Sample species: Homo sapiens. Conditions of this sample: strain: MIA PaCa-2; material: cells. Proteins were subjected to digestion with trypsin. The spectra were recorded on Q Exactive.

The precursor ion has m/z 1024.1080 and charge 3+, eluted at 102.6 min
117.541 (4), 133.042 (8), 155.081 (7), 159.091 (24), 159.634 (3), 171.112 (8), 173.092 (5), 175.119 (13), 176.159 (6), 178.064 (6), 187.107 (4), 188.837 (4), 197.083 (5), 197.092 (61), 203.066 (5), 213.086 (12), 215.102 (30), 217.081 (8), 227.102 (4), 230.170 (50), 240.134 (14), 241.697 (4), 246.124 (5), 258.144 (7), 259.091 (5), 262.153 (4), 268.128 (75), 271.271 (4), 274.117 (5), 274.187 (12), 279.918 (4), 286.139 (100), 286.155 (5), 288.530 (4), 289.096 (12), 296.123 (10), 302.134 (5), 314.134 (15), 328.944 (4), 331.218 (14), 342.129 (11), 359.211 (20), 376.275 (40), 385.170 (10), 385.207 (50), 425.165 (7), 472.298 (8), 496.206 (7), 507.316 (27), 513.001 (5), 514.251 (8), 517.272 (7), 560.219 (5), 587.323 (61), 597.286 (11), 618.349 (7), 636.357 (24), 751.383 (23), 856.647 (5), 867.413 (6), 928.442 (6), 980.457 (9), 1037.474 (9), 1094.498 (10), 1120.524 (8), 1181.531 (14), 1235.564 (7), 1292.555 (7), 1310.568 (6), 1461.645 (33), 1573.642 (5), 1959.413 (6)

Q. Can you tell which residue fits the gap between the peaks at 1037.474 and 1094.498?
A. Taking the difference yields 57.024, in agreement with glycine (G), residue mass 57.021.

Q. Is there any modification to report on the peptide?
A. Yes, it has acetylation on the N-terminus, carbamidomethylation on C9 and a TMT 6/10/11-plex tag on K27.

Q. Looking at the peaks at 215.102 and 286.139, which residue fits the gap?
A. The step is 71.037; alanine (A) has residue mass 71.037 and matches it.

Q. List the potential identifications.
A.
1) (+42.01)-ATAVETEAC(+57.02)QPTDASWESGGGGDDEMK(+229.16) (confidence 99%)

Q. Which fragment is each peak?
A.
133.042,immonium C(cam)
155.081,TA-18 internal
159.091,immonium W
171.112,AV internal
173.092,TA internal
187.107,a2
197.092,b2-18
215.102,b2
217.081,TD internal
230.170,tag ion
246.124,SW-28 internal
258.144,a3
268.128,b3-18
274.117,SW internal
286.139,b3
289.096,C(+57.02)Q internal
296.123,PTD-18 internal
302.134,TEA internal
314.134,PTD internal
376.275,y1
385.170,PTDA internal
385.207,b4
507.316,y2
514.251,b5
597.286,b6-18
618.349,y3-18
636.357,y3
751.383,y4
980.457,y7
1037.474,y8
1094.498,y9
1181.531,y10
1292.555,y11-18
1310.568,y11

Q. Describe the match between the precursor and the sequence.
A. Expected m/z 1024.1079; deviation +0.1 ppm.